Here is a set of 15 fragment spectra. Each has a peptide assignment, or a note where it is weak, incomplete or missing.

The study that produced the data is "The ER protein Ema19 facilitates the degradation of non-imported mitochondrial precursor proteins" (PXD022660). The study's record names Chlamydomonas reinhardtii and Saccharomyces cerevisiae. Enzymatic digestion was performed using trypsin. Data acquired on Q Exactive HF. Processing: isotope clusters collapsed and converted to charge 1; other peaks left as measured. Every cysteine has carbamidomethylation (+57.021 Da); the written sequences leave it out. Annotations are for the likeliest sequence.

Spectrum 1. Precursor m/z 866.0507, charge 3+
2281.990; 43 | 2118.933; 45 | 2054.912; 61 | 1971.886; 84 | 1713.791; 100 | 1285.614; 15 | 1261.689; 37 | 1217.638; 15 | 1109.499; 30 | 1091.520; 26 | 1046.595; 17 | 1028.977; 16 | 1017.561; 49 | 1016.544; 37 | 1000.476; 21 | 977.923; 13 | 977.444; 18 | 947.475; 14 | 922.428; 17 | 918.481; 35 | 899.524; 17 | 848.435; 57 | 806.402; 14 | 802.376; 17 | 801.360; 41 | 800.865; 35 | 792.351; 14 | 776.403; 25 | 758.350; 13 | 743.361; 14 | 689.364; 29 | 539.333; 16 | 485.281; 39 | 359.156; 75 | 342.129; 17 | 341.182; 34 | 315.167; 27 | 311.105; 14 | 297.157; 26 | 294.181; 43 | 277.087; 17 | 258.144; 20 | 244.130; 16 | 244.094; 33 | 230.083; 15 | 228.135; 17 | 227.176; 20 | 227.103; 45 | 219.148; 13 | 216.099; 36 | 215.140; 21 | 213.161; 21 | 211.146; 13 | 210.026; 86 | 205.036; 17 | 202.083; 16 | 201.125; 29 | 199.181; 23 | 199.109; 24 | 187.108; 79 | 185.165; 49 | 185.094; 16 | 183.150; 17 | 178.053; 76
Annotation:
- b2, 187.108
- y2, 294.181
- b3-H2O, 297.157
- b3, 315.167
- y13-NH3++, 792.351
- y13++, 800.865
- y13++ isotope, 801.360
- y16-H2O++, 977.444
- y16-NH3++, 977.923
- y14, 1713.791
- y16, 1971.886
- y17-CH4SO, 2054.912
- y17, 2118.933
- y18, 2281.990
Possible peptides: {"VSQYM(ox)EELADDDEERFSELFK": "80%"}

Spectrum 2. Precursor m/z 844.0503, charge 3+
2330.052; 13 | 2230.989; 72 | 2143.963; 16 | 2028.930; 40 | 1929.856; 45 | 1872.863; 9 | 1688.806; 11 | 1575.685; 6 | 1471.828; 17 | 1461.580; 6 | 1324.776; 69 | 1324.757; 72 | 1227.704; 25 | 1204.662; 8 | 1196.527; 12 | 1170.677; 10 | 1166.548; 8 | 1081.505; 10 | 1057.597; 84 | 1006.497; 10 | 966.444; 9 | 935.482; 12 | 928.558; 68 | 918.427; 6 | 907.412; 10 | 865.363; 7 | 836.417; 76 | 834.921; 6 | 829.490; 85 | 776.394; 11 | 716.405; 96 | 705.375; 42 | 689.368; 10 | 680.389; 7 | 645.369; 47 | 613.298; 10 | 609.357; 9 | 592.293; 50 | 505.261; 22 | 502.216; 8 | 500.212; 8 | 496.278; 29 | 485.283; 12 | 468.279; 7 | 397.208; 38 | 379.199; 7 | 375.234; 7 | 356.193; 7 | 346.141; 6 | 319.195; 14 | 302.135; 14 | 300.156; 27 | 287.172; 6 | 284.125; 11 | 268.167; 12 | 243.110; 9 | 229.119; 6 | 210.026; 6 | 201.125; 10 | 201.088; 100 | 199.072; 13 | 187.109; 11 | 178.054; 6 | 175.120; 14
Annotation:
- b2, 201.088
- y2-NH3, 201.125
- internal GNA, 243.110
- internal VSD-H2O, 284.125
- b3, 300.156
- internal VSD, 302.135
- y3, 319.195
- b5, 502.216
- y5, 505.261
- y6, 592.293
- y7, 705.375
- y8, 836.417
- y9, 935.482
- y18, 1872.863
- y19, 1929.856
- y20, 2028.930
- y21, 2143.963
- y22, 2230.989
- y23, 2330.052
Possible peptides: {"AEVSDVGNAVLDGADCVMLSGETAK with a sodium ion in place of a proton (+21.982 Da); the site is not settled": "90%"}

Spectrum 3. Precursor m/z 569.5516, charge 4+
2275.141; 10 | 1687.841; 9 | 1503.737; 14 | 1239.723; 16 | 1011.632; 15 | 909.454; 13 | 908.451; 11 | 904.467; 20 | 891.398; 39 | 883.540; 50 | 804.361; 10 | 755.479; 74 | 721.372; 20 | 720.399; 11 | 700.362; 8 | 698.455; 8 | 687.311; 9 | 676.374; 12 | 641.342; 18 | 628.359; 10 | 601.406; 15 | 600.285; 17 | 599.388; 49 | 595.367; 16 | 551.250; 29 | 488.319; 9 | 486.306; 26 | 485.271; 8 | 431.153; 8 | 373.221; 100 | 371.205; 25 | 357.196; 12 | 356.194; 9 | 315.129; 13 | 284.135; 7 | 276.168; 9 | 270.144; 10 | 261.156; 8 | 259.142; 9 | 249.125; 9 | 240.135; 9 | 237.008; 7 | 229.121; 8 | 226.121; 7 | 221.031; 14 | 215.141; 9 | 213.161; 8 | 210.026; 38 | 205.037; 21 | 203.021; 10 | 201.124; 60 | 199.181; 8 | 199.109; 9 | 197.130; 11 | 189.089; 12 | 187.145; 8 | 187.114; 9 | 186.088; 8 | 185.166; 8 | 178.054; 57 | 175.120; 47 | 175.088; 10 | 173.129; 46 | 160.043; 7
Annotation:
- a2, 173.129
- y1, 175.120
- internal VL-CO, 185.166
- internal QG, 186.088
- y3++, 187.114
- internal PT, 199.109
- b2, 201.124
- internal VL, 213.161
- b3-H2O, 240.135
- y2-NH3, 259.142
- y2, 276.168
- y3-NH3, 356.194
- y3, 373.221
- y4, 486.306
- y5, 599.388
- y6, 698.455
- y20+++, 721.372
- y7, 755.479
- y8, 883.540
- y9, 1011.632
Possible peptides: {"ISGGNDKQGFPM(diox)KQGVLLPTR": "35%"}

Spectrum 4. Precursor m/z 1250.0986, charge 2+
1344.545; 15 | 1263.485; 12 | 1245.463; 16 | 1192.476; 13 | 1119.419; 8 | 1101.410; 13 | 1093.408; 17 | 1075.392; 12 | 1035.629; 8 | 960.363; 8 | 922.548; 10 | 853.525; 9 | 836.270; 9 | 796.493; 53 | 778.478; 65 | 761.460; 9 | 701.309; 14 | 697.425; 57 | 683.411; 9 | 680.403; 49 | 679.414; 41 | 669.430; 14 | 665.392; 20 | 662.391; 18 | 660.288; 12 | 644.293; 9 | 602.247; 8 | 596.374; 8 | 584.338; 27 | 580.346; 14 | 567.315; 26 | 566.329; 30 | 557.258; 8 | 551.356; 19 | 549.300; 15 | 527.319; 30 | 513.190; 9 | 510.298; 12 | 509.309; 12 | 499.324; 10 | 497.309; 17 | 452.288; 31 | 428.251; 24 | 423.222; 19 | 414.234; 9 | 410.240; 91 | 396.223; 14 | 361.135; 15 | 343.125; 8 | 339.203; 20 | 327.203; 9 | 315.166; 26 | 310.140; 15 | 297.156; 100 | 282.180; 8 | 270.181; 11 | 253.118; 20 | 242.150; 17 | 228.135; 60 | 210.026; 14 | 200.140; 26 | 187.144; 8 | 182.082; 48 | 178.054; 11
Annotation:
- y1, 182.082
- a2, 200.140
- b2, 228.135
- internal IGA, 242.150
- y2, 253.118
- internal IVG, 270.181
- b3-H2O, 297.156
- y3, 310.140
- b3, 315.166
- internal GLVG, 327.203
- internal SGTD, 361.135
- b4-H2O, 410.240
- y4, 423.222
- b4, 428.251
- a5, 499.324
- b5-H2O, 509.309
- b5-NH3, 510.298
- b5, 527.319
- b6-H2O, 566.329
- b6-NH3, 567.315
- b6, 584.338
- a7, 669.430
- b7-H2O, 679.414
- b7-NH3, 680.403
- b7, 697.425
- b8-H2O, 778.478
- b8, 796.493
- b11-H2O, 1035.629
Possible peptides: {"NLSIVGLVGSIDNDMSGTDSTIGAY": "99%"}
Molecular formula: C105H171N27O41S; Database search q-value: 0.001; Cleavage: one end was not made by the enzyme

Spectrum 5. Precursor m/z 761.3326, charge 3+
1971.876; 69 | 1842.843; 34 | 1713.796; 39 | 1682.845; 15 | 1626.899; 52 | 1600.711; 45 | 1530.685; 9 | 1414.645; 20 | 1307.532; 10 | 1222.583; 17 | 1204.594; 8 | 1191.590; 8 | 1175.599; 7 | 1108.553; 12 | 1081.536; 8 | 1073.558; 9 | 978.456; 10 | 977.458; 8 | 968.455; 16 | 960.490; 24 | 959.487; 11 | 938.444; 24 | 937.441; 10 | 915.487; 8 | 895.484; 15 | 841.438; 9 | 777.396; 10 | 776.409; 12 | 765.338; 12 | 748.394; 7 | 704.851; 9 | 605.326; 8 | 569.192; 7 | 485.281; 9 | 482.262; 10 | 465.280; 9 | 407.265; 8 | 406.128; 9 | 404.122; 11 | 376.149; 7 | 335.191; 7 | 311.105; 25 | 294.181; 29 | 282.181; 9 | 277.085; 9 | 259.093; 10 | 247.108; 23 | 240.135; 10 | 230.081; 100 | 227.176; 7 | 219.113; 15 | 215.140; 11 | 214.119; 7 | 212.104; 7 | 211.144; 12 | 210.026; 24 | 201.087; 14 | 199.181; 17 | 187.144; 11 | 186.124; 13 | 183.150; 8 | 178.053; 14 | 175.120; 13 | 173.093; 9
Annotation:
- b2-CH4SO, 247.108
- y2, 294.181
- b2, 311.105
- b3-CH4SO, 376.149
- internal M(ox)EE, 406.128
- y3, 407.265
- b4, 569.192
- y5-H2O, 605.326
- y12++, 765.338
- y11, 1414.645
- y13, 1600.711
- y14, 1713.796
- y15, 1842.843
- y16, 1971.876
Possible peptides: {"YM(ox)EELADDDEERFSELFK": "90%"}
Molecular formula: C99H144N22O38S; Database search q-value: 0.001; Cleavage: one end was not made by the enzyme

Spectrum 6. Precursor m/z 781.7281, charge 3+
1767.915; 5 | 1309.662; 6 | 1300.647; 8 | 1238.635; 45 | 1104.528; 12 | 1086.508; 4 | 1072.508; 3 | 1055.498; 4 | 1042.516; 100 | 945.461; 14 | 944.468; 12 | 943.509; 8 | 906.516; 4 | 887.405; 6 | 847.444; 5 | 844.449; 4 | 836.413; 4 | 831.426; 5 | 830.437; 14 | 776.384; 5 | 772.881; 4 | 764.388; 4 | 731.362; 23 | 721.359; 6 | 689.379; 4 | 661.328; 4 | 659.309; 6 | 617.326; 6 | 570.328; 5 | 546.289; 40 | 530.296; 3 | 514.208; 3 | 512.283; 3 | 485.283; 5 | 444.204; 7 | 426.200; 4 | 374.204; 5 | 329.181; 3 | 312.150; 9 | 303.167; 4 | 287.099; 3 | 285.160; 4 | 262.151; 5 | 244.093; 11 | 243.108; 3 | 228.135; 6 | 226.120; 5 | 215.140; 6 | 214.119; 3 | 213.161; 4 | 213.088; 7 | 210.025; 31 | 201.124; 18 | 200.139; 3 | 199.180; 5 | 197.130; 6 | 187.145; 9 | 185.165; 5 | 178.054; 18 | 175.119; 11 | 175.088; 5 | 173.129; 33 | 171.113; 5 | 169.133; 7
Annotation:
- internal PV-CO, 169.133
- a2, 173.129
- internal PV, 197.130
- internal KA, 200.139
- b2, 201.124
- internal PD, 213.088
- internal VN, 214.119
- internal PQ, 226.120
- internal QD, 244.093
- y3-H2O, 303.167
- b3-NH3, 312.150
- b3, 329.181
- internal SSKA, 374.204
- b4-H2O, 426.200
- b4, 444.204
- y5, 546.289
- y6, 617.326
- y7, 731.362
- y8, 830.437
- y17-NH3++, 847.444
- b9-H2O, 887.405
- y9, 945.461
- y10, 1042.516
- b11-H2O, 1086.508
- b11, 1104.528
- y12, 1238.635
- b13, 1300.647
- y13, 1309.662
- y18, 1767.915
Possible peptides: {"SLQDMGVSSKAPVPDVNAPQSSK at M+1": "99%"}
Molecular formula: C98H164N28O36S; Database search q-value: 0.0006

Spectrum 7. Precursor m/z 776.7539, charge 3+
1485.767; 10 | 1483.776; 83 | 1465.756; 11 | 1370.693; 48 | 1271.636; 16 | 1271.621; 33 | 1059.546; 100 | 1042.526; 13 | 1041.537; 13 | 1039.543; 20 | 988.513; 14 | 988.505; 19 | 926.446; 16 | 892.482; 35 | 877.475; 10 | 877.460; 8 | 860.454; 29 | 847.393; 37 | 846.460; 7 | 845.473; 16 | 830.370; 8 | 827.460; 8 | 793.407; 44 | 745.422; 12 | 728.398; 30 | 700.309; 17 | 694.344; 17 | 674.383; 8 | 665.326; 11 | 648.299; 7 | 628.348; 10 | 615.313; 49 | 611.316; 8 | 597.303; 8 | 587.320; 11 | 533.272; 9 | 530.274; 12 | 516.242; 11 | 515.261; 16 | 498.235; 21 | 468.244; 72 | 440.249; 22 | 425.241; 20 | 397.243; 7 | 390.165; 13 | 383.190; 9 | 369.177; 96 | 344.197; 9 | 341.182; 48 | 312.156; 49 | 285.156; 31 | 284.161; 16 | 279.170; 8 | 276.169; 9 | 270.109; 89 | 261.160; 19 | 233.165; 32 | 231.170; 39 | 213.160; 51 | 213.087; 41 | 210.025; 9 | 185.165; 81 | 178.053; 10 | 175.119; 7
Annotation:
- a2, 185.165
- b2, 213.160
- y2, 231.170
- internal PGD, 270.109
- internal PDV, 312.156
- internal PGDV, 369.177
- internal APDV, 383.190
- internal PDVI, 425.241
- internal PGDVV, 468.244
- b10++, 530.274
- internal PGDVVF, 615.313
- b6, 674.383
- b7-NH3, 728.398
- b7, 745.422
- y8-H2O, 827.460
- y8, 845.473
- b8, 860.454
- b9, 988.513
- b10-H2O, 1041.537
- b10-NH3, 1042.526
- b10, 1059.546
- b12, 1271.621
- b13, 1370.693
- b14-H2O, 1465.756
- b14, 1483.776
Possible peptides: {"IVFKGEADQAPDVIPGDVVFIV": "90%"}
Molecular formula: C109H170N24O32; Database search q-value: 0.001; Cleavage: one end was not made by the enzyme

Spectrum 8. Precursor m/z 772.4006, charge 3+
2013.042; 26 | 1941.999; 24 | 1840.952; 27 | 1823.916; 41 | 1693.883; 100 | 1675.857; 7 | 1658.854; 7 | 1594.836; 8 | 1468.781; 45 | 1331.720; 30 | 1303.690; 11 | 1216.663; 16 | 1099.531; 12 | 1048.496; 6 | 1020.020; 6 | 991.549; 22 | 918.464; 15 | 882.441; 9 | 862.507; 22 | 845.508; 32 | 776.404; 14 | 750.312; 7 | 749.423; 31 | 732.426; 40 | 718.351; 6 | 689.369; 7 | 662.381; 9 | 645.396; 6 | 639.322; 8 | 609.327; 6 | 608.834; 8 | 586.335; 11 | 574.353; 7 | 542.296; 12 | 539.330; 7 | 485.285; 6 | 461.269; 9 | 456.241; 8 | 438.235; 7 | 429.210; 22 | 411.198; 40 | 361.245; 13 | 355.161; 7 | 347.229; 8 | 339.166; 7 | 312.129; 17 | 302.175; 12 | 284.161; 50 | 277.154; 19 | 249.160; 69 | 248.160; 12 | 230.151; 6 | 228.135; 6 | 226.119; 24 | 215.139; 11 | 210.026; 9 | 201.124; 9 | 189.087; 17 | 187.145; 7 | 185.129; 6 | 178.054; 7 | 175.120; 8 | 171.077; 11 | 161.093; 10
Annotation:
- y2-H2O, 230.151
- y2, 248.160
- a2, 249.160
- b2, 277.154
- internal PQE, 355.161
- y3, 361.245
- y11++, 608.834
- y7, 749.423
- y14++, 776.404
- y8, 862.507
- y9, 991.549
- y18++, 1020.020
- b9, 1099.531
- y11, 1216.663
- y12, 1303.690
Possible peptides: {"YLEETKTFSPQEISAMVLTK": "99%"}
Molecular formula: C104H167N23O34S; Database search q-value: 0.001; Cleavage: one end was not made by the enzyme

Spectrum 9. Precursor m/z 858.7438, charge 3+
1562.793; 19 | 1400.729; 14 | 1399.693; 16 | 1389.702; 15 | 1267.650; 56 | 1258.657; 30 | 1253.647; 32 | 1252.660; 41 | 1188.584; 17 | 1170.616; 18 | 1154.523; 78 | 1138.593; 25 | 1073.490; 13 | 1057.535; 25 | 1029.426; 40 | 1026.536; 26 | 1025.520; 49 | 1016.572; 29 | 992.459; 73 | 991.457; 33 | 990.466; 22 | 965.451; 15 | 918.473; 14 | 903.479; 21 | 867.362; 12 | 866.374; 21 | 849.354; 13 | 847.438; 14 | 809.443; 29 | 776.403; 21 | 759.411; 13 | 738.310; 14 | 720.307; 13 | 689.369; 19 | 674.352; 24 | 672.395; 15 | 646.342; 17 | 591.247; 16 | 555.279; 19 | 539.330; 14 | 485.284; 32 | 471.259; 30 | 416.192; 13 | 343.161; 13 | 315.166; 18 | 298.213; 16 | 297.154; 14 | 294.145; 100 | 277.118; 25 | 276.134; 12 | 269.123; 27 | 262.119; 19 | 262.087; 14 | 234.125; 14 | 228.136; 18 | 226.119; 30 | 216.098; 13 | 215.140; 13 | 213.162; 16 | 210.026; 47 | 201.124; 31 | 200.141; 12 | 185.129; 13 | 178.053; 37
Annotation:
- b2, 201.124
- y2-H2O, 276.134
- y2-NH3, 277.118
- y2, 294.145
- b3-H2O, 297.154
- b3, 315.166
- internal DIN, 343.161
- internal PGTSK, 471.259
- internal PQITD, 555.279
- b5, 591.247
- b6-H2O, 720.307
- b6, 738.310
- b7-NH3, 849.354
- b7, 866.374
- b8, 1029.426
- y9-H2O, 1057.535
Possible peptides: {"VTNM(ox)EFQYPGTSKPQITDINFQ": "90%"}
Molecular formula: C114H172N28O38S; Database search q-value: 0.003; Cleavage: one end was not made by the enzyme

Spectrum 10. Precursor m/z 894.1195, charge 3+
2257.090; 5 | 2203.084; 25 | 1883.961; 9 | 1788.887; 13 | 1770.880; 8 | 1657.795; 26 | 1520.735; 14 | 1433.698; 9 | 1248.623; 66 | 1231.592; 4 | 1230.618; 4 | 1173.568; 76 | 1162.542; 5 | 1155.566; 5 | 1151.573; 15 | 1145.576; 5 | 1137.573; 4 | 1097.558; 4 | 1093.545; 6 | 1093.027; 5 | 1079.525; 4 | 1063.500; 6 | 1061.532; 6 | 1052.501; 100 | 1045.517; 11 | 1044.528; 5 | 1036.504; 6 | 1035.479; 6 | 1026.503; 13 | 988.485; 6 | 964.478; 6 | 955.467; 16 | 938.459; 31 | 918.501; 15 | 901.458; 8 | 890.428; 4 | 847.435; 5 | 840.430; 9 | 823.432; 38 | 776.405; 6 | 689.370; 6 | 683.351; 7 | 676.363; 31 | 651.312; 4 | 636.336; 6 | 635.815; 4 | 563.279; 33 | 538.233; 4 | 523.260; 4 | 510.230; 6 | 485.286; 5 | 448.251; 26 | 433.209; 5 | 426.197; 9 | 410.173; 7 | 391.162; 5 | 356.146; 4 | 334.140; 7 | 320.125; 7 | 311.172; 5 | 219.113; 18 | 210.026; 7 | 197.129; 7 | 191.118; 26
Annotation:
- internal FA-CO, 191.118
- internal PV, 197.129
- internal FA, 219.113
- internal PVN, 311.172
- internal DGF, 320.125
- internal FAD, 334.140
- internal FADG, 391.162
- internal PVND, 426.197
- internal DGFL, 433.209
- y4, 448.251
- y5, 563.279
- y6, 676.363
- y7, 823.432
- y8, 938.459
- y9-NH3, 1035.479
- y19++, 1044.528
- y9, 1052.501
- y10, 1151.573
- y11-NH3, 1231.592
- y11, 1248.623
- y13, 1433.698
- y14, 1520.735
- y15, 1657.795
- y16, 1770.880
- y17, 1883.961
- y20, 2203.084
- y21-NH3, 2257.090
Possible peptides: {"MKFADGFLIHSGQPVNDFIDTATR": "90%"}
Molecular formula: C120H182N32O36S; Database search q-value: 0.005; Cleavage: one end was not made by the enzyme

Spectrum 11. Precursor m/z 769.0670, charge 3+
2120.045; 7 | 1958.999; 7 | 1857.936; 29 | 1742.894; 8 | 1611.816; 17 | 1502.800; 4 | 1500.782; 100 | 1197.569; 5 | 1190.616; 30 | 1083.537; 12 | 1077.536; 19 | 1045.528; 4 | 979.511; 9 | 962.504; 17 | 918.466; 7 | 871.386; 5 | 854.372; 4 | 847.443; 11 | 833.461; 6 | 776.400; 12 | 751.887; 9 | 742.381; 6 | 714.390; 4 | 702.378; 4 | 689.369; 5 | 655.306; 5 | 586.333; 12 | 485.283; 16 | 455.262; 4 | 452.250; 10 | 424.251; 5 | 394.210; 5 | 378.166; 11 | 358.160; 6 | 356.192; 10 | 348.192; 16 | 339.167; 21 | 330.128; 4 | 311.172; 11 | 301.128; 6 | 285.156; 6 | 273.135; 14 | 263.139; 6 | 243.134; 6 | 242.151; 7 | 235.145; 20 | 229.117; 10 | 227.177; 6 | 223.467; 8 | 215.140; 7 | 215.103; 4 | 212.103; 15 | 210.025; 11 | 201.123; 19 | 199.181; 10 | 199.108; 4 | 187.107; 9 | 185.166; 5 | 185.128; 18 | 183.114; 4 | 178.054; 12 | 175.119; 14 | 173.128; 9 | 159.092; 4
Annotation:
- b2, 185.128
- internal PNV, 311.172
- b3, 348.192
- internal DLE, 358.160
- internal YVD, 378.166
- y13-NH3++, 742.381
- y7, 833.461
- y8, 962.504
- y9, 1077.536
- y10, 1190.616
- y13, 1500.782
- y14-H2O, 1611.816
- y15, 1742.894
- y16, 1857.936
- y18, 2120.045
Possible peptides: {"AIYVDLEPNVIDEVRNGPYK at M+1": "99%"}
Molecular formula: C104H162N26O33; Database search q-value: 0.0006

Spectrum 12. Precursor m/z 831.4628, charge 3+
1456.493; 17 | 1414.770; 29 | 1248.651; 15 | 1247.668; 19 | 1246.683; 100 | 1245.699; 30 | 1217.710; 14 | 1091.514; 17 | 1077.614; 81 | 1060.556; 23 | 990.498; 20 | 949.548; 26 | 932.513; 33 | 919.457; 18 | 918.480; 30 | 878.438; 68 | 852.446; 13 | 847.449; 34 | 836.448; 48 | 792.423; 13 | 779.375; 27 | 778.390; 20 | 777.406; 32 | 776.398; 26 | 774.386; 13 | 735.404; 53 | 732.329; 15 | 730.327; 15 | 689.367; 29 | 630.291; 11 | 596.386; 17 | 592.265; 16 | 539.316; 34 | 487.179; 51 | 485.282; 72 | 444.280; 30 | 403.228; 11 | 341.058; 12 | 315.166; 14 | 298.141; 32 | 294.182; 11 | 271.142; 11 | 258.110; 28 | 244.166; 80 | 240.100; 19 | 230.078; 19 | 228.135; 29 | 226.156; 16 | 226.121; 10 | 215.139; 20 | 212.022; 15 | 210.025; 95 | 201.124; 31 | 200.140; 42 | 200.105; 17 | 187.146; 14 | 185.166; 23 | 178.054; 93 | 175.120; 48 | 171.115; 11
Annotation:
- a2, 200.140
- b2, 228.135
- internal PAE, 298.141
- b9++, 539.316
- b5, 596.386
- y7, 735.404
- y8, 836.448
- b8-NH3, 932.513
- b8, 949.548
- y10-H2O, 1060.556
- b9, 1077.614
- a11, 1217.710
- b11, 1245.699
- y12, 1246.683
- y14, 1414.770
Possible peptides: {"NLVRIPQQQPAPAEITPSYALGK at M+1": "90%"}
Molecular formula: C112H183N31O33; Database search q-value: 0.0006

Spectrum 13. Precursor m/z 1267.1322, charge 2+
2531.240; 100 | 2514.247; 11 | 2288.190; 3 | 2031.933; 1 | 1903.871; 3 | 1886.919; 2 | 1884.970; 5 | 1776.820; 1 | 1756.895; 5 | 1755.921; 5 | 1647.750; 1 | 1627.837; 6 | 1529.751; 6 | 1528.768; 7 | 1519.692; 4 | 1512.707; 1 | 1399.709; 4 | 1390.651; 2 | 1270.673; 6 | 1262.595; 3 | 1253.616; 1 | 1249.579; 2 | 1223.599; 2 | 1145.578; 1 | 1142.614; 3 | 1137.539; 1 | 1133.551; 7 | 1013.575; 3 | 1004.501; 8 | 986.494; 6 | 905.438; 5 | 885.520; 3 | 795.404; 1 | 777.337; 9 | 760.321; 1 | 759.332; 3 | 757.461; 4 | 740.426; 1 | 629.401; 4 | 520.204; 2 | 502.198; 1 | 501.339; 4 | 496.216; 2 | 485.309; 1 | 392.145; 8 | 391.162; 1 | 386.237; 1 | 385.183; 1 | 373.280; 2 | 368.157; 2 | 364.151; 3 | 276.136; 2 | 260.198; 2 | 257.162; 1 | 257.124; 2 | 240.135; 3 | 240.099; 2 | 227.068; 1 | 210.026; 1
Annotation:
- y2, 260.198
- y3, 373.280
- internal QQQ, 385.183
- internal DFQ, 391.162
- internal KEKV, 485.309
- y4, 501.339
- y5, 629.401
- y6-NH3, 740.426
- y6, 757.461
- b6-H2O, 760.321
- y7, 885.520
- y8, 1013.575
- b18++, 1137.539
- y9, 1142.614
- y10, 1270.673
- y11, 1399.709
- y12, 1528.768
- y13, 1627.837
- y14, 1755.921
- b14, 1776.820
- y15, 1884.970
- y18, 2288.190
Possible peptides: {"(carb)-SDFQKEKVEEQEQQQQQIIK": "90%"}
Molecular formula: C107H173N31O40

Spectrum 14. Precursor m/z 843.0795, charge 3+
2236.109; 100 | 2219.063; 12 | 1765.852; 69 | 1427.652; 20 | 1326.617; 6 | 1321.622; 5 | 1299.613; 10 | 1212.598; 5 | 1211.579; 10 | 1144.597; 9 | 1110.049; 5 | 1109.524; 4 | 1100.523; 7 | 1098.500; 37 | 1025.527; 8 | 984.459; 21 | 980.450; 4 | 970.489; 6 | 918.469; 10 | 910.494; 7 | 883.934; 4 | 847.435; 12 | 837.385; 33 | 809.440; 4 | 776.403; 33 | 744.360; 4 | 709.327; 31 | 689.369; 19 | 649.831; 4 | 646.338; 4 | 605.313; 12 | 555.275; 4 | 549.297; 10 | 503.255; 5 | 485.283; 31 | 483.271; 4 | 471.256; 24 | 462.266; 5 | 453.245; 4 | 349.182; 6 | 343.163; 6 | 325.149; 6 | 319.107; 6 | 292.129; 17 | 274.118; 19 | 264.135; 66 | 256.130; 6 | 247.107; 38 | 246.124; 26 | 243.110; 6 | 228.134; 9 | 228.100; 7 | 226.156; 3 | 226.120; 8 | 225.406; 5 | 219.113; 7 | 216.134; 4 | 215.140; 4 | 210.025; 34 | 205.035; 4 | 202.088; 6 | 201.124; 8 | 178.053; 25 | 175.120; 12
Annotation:
- y1, 175.120
- internal SL, 201.124
- internal IT, 215.140
- internal SK, 216.134
- internal PQ, 226.120
- internal KP, 226.156
- internal IN, 228.134
- internal PGT, 256.130
- a2, 264.135
- b2-H2O, 274.118
- b2, 292.129
- internal DIN, 343.163
- y3, 349.182
- y4, 462.266
- internal PGTSK, 471.256
- y5, 549.297
- internal PQITD, 555.275
- y6, 709.327
- b7-H2O, 744.360
- y7, 837.385
- y8, 984.459
- y9, 1098.500
- y20-NH3++, 1110.049
- y10, 1211.579
- b12-NH3, 1299.613
- y11, 1326.617
- y12, 1427.652
- y15, 1765.852
- y20-NH3, 2219.063
- y20, 2236.109
Possible peptides: {"QYPGTSKPQITDINFQCSLSSR": "99%"}
Molecular formula: C108H171N31O37S; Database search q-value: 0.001; Cleavage: one end was not made by the enzyme

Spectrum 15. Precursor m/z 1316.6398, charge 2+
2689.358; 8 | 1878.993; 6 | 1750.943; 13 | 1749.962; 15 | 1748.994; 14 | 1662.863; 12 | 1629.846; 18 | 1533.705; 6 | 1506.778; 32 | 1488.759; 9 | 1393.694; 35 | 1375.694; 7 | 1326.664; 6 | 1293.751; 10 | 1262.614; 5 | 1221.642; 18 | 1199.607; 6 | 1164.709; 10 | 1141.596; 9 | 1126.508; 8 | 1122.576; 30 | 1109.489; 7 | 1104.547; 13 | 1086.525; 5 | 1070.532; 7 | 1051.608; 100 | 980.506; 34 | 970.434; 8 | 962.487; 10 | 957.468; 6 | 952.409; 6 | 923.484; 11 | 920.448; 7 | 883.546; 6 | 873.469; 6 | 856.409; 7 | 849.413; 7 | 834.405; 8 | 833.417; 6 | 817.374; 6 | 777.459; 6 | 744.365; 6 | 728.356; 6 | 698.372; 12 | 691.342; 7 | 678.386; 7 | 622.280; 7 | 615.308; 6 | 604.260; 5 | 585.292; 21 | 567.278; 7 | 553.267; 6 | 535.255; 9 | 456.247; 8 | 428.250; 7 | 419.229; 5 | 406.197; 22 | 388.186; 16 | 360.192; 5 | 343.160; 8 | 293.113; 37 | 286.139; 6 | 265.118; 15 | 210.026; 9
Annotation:
- a2, 265.118
- internal LGD, 286.139
- b2, 293.113
- internal GDVA, 343.160
- b3-H2O, 388.186
- b3, 406.197
- y4-H2O, 419.229
- b4-H2O, 535.255
- b4, 553.267
- b5-H2O, 622.280
- y8, 923.484
- b8-H2O, 952.409
- y9-H2O, 962.487
- y9, 980.506
- b10-NH3, 1109.489
- y11, 1122.576
- b10, 1126.508
- y12, 1221.642
- y14-H2O, 1375.694
- y14, 1393.694
- y15-H2O, 1488.759
- y15, 1506.778
- y17, 1662.863
Possible peptides: {"EYIFSENSGVLGDVAAGKEQTFGTL": "90%"}
Molecular formula: C117H178N28O41; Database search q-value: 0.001; Cleavage: one end was not made by the enzyme